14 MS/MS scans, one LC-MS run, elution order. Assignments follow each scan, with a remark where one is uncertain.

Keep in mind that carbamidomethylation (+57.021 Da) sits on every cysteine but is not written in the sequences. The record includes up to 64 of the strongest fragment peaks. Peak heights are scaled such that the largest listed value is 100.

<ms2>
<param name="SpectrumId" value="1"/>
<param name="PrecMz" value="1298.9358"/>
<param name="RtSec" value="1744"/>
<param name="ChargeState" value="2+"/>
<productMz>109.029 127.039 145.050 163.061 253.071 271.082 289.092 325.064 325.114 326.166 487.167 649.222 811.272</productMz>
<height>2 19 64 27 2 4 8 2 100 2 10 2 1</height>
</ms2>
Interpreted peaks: no assignments
Best hit: not identified

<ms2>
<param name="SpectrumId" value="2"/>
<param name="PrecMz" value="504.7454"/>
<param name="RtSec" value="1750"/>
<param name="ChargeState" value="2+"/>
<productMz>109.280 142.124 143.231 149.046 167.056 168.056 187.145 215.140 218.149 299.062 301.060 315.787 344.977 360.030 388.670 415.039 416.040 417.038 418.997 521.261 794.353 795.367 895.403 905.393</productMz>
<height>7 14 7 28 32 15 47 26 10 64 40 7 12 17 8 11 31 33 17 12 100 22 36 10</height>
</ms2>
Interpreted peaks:
m/z 794.353: y8
m/z 187.145: a2
m/z 895.403: y9
m/z 215.140: b2
m/z 521.261: y5
m/z 218.149: y2
Best hit: LTGSESSEAK
Probability correct: 0.85
Bonds covered: 4 of 9

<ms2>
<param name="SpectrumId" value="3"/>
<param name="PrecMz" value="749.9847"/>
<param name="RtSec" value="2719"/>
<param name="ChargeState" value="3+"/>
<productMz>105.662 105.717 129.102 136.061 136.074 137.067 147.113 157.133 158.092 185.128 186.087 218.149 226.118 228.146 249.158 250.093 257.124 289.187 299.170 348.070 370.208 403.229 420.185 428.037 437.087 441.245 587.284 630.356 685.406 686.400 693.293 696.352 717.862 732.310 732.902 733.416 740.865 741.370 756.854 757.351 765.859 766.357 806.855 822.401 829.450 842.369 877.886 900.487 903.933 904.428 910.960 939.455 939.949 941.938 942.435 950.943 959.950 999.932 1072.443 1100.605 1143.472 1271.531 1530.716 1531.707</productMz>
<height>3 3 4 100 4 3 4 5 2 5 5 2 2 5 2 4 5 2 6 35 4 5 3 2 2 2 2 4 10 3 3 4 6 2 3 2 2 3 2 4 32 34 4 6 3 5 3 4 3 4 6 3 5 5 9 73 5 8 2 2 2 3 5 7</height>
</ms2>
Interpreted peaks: no assignments
Best hit: no peptide assigned
Part of the spectrum fits: LANAAYIPQNDNTNKTDQQK/3 at m/z 749.70, with y1 147.113, b2 185.128, b3 299.170, b4 370.208, y3 403.229, b5 441.245, y13 1530.716

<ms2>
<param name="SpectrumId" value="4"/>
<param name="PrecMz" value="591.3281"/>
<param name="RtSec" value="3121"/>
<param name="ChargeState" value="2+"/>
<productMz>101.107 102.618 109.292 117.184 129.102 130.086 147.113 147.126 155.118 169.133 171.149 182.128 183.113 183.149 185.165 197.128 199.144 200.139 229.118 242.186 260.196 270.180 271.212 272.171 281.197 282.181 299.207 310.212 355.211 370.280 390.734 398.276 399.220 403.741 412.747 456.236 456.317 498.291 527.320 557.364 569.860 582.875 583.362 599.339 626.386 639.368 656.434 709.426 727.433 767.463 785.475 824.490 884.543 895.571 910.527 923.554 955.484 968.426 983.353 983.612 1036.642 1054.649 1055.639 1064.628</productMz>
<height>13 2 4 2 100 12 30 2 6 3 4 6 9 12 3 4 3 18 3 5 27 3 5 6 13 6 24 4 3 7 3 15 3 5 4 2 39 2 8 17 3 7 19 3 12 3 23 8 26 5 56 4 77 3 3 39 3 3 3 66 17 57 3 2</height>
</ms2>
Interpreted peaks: no assignments
Best hit: not identified
Part of the spectrum fits: KAVVEVTPVLK/2 at m/z 591.88, with y1 147.113, b2 200.139, y2 260.196, b3 299.207, b4 398.276, y4 456.317, b5 527.320, y5 557.364, b6 626.386, y6 656.434, b7 727.433, y7 785.475, b8 824.490, y8 884.543, b9 923.554, y9 983.612, b10 1036.642, y10 1054.649

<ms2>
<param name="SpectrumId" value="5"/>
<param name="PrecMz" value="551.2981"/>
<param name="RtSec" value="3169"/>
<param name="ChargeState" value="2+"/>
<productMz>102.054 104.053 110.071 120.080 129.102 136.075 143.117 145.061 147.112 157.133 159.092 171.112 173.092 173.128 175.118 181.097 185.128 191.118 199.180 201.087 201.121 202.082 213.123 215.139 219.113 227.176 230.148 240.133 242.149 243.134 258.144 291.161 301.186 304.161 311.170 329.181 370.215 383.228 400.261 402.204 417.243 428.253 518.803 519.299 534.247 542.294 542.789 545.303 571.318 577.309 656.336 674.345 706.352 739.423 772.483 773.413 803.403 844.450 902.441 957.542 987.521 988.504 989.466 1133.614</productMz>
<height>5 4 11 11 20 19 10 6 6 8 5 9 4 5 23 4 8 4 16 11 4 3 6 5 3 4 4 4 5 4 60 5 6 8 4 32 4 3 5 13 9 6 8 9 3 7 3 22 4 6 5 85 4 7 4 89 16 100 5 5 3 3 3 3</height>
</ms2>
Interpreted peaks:
m/z 844.450: y7
m/z 773.413: y6
m/z 674.345: y5
m/z 258.144: b3
m/z 329.181: b4
m/z 175.118: y1
m/z 545.303: y4
m/z 143.117: internal-GL-CO
m/z 171.112: internal-GL
m/z 417.243: y3
m/z 185.128: internal-LA
m/z 304.161: y2
m/z 157.133: internal-LA-CO
m/z 542.294: precursor-H2O^2
m/z 428.253: b5
m/z 301.186: a4
m/z 145.061: b2
m/z 656.336: y5-H2O
m/z 242.149: internal-QI
m/z 957.542: y8
m/z 215.139: internal-IE-CO
m/z 102.054: immonium E
m/z 230.148: a3
m/z 240.133: b3-H2O
m/z 243.134: internal-IE
m/z 311.170: b4-H2O
m/z 542.789: precursor-NH3^2
Best hit: SGLAVEQIER
Probability correct: 0.99
Bonds covered: 8 of 9

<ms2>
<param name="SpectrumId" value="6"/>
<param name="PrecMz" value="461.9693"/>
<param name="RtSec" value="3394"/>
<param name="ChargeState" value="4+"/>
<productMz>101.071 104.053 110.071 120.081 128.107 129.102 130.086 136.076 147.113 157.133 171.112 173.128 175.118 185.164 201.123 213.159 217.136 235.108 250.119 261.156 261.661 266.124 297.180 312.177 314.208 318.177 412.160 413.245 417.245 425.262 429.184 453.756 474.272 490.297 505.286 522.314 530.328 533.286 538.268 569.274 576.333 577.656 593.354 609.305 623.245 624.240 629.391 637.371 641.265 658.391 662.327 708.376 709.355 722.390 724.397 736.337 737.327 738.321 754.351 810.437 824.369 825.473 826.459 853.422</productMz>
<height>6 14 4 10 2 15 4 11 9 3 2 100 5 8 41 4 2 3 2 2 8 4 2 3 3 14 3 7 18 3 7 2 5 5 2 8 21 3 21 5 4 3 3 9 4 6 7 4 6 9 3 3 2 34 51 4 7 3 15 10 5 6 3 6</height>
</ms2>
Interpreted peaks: no assignments
Best hit: unknown
Part of the spectrum fits: QHYPDIVIVGNK/3 at m/z 461.59, with y1 147.113, y2 261.156, b2 266.124, y3 318.177, y4 417.245, y5 530.328, b5 641.265, b6 754.351, b7 853.422

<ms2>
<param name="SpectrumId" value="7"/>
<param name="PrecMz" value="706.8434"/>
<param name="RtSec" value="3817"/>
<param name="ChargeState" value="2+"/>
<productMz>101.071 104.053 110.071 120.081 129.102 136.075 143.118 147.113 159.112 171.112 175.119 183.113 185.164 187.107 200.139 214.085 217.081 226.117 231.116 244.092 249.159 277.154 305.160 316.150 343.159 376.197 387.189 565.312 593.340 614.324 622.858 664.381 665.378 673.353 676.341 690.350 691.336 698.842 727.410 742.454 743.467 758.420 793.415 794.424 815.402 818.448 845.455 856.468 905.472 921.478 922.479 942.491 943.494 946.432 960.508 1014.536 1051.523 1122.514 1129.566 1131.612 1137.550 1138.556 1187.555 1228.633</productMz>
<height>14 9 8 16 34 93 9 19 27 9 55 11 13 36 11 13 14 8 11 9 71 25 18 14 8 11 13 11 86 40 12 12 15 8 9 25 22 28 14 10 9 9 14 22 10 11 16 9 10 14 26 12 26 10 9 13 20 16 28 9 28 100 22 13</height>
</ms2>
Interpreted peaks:
m/z 136.075: immonium Y
m/z 175.119: y1
m/z 565.312: y4
m/z 104.053: immonium M
Best hit: KGDELMSSNYIR
Probability correct: 0.45

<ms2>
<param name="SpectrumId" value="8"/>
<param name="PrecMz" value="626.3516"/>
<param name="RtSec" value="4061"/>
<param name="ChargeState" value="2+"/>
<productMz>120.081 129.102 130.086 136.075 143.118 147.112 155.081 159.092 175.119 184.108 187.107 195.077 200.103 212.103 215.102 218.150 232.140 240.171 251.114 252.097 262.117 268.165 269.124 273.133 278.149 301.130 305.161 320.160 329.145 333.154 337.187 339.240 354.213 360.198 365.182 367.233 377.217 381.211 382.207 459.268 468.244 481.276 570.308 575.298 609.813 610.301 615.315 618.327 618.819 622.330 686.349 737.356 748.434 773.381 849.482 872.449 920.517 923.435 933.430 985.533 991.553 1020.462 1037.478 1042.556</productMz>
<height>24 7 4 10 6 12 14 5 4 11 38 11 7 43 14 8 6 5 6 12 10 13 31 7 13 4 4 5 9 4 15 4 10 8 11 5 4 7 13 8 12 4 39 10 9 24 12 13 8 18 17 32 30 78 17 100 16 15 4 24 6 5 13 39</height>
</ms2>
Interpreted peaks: no assignments
Best hit: not identified
Part of the spectrum fits: NPGIVSAFSYAK/2 at m/z 627.33, with y1 147.112, b2 212.103, y2 218.150, b3 269.124, y3 381.211, b4 382.207, y4 468.244, b5 481.276, y5 615.315, y6 686.349, y7 773.381, y8 872.449, y9 985.533, y10 1042.556

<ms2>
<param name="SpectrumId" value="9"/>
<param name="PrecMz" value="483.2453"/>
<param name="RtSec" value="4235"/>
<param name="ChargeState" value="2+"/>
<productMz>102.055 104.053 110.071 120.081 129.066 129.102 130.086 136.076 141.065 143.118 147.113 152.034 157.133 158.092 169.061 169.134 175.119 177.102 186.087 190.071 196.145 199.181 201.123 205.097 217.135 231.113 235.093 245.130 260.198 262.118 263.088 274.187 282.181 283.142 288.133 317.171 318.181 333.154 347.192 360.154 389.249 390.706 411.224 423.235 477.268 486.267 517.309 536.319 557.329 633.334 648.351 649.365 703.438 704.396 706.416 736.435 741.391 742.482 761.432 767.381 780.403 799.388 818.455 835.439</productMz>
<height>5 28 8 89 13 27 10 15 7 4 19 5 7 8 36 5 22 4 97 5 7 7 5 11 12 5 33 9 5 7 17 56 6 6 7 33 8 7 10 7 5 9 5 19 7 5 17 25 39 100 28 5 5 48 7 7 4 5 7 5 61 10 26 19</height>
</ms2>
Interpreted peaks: no assignments
Best hit: no reliable match
Part of the spectrum fits: FGLMQITR/2 at m/z 483.27, with y1 175.119, b2 205.097, b3 318.181, y3 389.249, y4 517.309, y5 648.351, y6 761.432, y7 818.455

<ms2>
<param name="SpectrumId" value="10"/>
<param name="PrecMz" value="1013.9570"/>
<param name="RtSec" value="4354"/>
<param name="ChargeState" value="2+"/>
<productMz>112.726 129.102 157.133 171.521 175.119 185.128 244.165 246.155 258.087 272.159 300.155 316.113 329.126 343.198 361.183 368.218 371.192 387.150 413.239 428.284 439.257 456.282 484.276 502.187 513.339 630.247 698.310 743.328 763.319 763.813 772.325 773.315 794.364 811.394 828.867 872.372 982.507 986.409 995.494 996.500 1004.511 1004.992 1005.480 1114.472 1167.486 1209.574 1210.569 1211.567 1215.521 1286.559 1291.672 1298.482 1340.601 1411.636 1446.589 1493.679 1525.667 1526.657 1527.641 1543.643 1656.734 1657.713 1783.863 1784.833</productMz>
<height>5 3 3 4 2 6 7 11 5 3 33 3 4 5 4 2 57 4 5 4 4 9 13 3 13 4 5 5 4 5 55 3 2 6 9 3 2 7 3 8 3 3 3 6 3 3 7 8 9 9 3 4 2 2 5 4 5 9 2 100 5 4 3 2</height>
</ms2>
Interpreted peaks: no assignments
Best hit: none found

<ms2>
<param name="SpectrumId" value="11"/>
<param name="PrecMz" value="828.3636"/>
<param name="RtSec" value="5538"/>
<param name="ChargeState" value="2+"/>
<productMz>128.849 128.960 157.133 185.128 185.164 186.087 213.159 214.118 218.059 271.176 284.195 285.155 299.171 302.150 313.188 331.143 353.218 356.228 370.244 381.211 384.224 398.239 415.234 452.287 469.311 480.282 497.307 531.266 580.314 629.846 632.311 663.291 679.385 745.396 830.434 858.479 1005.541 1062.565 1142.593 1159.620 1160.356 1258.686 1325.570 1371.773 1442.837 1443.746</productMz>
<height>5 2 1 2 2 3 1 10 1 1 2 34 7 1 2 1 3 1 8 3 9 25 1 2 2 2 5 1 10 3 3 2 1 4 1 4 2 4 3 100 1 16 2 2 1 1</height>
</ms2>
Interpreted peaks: no assignments
Best hit: unassigned
Part of the spectrum fits: VNAIVPGFLLTNQNR/2 at m/z 828.47, with b2 214.118, b3 285.155, b4 398.239, b5 497.307, y4 531.266, y5 632.311, y6 745.396, y7 858.479, y8 1005.541, y9 1062.565, y10 1159.620, y11 1258.686, y12 1371.773

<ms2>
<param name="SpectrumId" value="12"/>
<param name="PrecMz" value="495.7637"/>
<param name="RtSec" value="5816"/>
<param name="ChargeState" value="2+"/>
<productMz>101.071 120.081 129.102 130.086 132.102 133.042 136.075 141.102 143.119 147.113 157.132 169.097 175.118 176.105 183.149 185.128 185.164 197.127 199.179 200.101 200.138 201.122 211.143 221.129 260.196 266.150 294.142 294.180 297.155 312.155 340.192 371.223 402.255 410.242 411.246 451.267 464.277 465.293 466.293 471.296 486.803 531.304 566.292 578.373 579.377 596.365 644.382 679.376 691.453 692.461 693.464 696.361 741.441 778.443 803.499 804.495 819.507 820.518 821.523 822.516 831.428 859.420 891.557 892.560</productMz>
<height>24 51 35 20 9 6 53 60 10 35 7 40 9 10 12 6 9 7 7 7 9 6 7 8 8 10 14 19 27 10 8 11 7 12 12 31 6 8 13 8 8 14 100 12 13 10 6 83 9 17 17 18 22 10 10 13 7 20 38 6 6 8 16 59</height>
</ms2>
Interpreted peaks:
m/z 566.292: y5
m/z 679.376: y6
m/z 120.081: immonium F
m/z 147.113: y1
m/z 129.102: y1-H2O
m/z 101.071: immonium Q
m/z 130.086: y1-NH3
m/z 294.180: y2
m/z 294.142: b3-H2O
m/z 778.443: y7
m/z 312.155: b3
m/z 340.192: y6^2
Best hit: [Gln->pyro-Glu]-QTVLNGTFK
Probability correct: 0.65

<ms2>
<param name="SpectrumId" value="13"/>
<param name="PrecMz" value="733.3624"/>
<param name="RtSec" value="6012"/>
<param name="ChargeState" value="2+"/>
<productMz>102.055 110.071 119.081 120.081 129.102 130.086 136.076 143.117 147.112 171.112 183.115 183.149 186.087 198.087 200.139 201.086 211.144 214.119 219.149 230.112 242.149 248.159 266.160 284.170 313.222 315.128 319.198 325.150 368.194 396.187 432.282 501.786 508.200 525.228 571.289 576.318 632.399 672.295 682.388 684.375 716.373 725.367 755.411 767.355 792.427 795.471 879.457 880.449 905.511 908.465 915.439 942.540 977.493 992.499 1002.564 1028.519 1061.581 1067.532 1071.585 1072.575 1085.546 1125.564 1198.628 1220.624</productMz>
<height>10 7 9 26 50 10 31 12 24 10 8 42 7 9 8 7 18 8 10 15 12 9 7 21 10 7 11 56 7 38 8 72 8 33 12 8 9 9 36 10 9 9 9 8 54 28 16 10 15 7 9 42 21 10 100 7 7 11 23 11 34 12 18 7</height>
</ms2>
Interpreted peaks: no assignments
Best hit: not identified
Part of the spectrum fits: VKDLTEGDGLGLPICSLIATK/3 at m/z 734.06, with y1 147.112, y2 248.159, y3 319.198, y4 432.282, y6 632.399, y7 792.427, y8 905.511, b9 915.439, y9 1002.564, b11 1085.546, b12 1198.628

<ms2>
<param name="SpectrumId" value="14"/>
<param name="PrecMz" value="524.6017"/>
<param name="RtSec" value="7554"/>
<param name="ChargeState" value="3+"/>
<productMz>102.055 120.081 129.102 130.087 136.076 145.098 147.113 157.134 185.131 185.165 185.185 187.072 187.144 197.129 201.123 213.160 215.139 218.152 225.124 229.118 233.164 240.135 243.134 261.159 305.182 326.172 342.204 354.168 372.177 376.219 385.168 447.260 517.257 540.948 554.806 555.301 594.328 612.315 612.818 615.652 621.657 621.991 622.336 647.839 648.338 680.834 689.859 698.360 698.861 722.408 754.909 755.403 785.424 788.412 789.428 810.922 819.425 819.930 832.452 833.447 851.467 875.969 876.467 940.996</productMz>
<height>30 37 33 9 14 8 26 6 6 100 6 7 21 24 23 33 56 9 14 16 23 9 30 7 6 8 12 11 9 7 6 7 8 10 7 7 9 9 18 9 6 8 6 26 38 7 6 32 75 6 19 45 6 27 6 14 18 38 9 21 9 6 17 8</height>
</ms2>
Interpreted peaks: no assignments
Best hit: unidentified
Part of the spectrum fits: IVELELTADEKEKFAASAK/4 at m/z 523.78, with y1 147.113, b2 213.160, y2 218.152, y3 305.182, b3 342.204, y4 376.219, y6 594.328, y8 851.467

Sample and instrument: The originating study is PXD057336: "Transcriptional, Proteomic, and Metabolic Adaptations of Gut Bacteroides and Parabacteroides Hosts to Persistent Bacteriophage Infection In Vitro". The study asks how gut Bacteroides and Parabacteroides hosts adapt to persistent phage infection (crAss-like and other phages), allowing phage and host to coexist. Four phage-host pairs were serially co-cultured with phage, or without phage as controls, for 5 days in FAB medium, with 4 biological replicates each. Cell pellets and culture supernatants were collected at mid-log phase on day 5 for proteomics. The proteins underwent trypsin digestion. Fragment spectra were generated by HCD and measured on Orbitrap Exploris 480.